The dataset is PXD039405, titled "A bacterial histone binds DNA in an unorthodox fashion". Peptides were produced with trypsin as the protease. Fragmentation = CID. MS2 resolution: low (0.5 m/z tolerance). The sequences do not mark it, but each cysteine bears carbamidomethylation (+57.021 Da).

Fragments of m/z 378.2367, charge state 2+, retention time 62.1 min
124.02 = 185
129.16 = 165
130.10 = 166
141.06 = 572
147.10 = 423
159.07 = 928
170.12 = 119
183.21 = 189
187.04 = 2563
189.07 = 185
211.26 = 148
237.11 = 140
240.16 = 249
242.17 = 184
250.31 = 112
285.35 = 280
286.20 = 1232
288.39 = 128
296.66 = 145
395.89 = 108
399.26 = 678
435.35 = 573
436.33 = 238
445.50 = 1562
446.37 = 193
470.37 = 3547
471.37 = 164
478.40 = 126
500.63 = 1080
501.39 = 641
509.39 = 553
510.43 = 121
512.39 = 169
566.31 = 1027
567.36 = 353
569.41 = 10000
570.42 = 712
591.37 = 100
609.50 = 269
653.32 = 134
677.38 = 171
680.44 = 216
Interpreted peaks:
m/z 147.10: y1 +K
m/z 470.37: y4 +IPL
m/z 569.41: y5 +V
m/z 285.35: y5(2+)
m/z 187.04: b2 +GE
m/z 286.20: b3 +V
m/z 399.26: b4 +I
m/z 609.50: b6 +PL
m/z 680.44: y6-18
m/z 159.07: a2
m/z 471.37: y4 M+1
m/z 570.42: y5 M+1
Suggested sequence: GEVIPLK
Chance of being right: 90%
Mods: none; Elemental formula: C35H62N8O10; Theoretical neutral mass: 754.4589 Da; Precursor mass error: -0.1 ppm; Bonds covered: 4 of 6; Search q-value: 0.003